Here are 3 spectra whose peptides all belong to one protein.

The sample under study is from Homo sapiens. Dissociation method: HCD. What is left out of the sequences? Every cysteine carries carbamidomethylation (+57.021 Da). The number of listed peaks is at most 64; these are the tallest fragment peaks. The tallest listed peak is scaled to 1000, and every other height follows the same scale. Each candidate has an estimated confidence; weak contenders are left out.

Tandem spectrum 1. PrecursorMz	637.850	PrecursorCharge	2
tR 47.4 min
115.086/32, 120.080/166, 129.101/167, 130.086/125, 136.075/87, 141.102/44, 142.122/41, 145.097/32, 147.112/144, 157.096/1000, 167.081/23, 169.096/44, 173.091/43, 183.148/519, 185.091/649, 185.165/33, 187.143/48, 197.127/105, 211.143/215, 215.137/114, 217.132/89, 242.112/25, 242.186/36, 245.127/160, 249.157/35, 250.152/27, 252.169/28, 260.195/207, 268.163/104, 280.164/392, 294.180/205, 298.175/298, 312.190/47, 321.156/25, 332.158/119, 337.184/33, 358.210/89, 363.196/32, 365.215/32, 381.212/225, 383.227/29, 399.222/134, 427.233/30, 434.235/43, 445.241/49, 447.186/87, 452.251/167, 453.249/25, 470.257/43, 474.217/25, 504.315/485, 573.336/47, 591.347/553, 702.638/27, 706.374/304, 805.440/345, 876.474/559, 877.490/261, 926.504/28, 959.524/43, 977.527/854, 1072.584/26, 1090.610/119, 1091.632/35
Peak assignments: 147.112 = y(1); 260.195 = y(2); 504.315 = y(4); 591.347 = y(5); 706.374 = y(6); 805.440 = y(7); 876.474 = y(8); 977.527 = y(9); 1090.610 = y(10); 185.091 = b(2); 298.175 = b(3); 399.222 = b(4); 470.257 = b(5); 129.101 = y(1)-H2O; 130.086 = y(1)-NH3; 242.186 = y(2)-H2O; 573.336 = y(5)-H2O; 167.081 = b(2)-H2O; 280.164 = b(3)-H2O; 381.212 = b(4)-H2O; 452.251 = b(5)-H2O; 157.096 = a(2); 145.097 = internal TA-CO; 173.091 = internal TA; 183.148 = internal PI-CO; 187.143 = internal IT-CO; 197.127 = internal IT-H2O; 211.143 = internal PI; 215.137 = internal IT; 217.132 = internal PF-CO; 245.127 = internal PF; 294.180 = internal PIT-H2O; 312.190 = internal PIT; 332.158 = internal SPF; 358.210 = internal PFL; 383.227 = internal PITA; 445.241 = internal SPFL; 447.186 = internal DSPF; 120.080 = imm F
Candidates:
- SPITAVDSPFLK | 99%

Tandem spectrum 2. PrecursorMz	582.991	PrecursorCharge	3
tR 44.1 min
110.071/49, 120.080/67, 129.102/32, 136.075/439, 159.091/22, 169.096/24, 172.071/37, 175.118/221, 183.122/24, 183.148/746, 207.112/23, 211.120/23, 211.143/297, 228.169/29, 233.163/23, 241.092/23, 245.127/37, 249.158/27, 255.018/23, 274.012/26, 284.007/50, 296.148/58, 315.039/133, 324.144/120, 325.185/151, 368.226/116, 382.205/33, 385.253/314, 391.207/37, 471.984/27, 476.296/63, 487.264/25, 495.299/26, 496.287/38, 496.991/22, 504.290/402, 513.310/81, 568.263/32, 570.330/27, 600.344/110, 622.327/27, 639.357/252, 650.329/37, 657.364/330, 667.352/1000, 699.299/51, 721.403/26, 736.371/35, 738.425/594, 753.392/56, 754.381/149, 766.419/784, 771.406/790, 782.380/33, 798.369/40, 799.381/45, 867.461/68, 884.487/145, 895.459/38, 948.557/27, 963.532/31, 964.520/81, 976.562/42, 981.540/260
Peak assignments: 175.118 = y(1); 385.253 = y(3); 513.310 = y(4); 600.344 = y(5); 657.364 = y(6); 771.406 = y(7); 884.487 = y(8); 981.540 = y(9); 391.207 = b(3); 504.290 = b(4); 667.352 = b(5); 766.419 = b(6); 976.562 = b(8); 368.226 = y(3)-NH3; 495.299 = y(4)-H2O; 496.287 = y(4)-NH3; 639.357 = y(6)-H2O; 753.392 = y(7)-H2O; 754.381 = y(7)-NH3; 867.461 = y(8)-NH3; 963.532 = y(9)-H2O; 964.520 = y(9)-NH3; 211.120 = b(2)-NH3; 487.264 = b(4)-NH3; 650.329 = b(5)-NH3; 476.296 = a(4); 738.425 = a(6); 948.557 = a(8); 172.071 = internal NG; 183.148 = internal PL-CO; 211.143 = internal PL; 325.185 = internal PLN; 382.205 = internal PLNG; 136.075 = imm Y
Candidates:
- RAYLYVPLNGSQPIR | 99%

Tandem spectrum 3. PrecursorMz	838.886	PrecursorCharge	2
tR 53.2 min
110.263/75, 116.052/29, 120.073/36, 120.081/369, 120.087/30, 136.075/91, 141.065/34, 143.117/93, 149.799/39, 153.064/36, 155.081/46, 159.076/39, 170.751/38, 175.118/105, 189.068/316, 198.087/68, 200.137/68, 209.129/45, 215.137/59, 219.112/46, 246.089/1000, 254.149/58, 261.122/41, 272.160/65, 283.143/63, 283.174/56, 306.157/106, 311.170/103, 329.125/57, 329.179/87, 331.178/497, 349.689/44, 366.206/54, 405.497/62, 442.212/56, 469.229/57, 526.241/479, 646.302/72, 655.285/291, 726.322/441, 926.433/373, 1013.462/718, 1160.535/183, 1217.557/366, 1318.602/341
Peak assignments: 175.118 = y(1); 306.157 = y(2); 526.241 = y(4); 655.285 = y(5); 726.322 = y(6); 926.433 = y(8); 1013.462 = y(9); 1160.535 = y(10); 1217.557 = y(11); 1318.602 = y(12); 189.068 = b(2); 246.089 = b(3); 442.212 = b(5)-H2O; 646.302 = b(7)-H2O; 141.065 = internal TG-H2O; 159.076 = internal TG; 215.137 = internal LT; 254.149 = internal GLT-H2O; 272.160 = internal GLT; 329.179 = internal GGLT; 120.081 = imm F; 136.075 = imm Y
Candidates:
- MGGLTGFSSLAEGYMR | 99%

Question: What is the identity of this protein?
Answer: Protein FAM221A (FAM221A, A4D161).

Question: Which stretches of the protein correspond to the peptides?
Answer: RAYLYVPLNGSQPIR (109-123), MGGLTGFSSLAEGYMR (191-206), SPITAVDSPFLK (222-233).

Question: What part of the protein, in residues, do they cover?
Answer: In residues: 43 of 298, or 14%.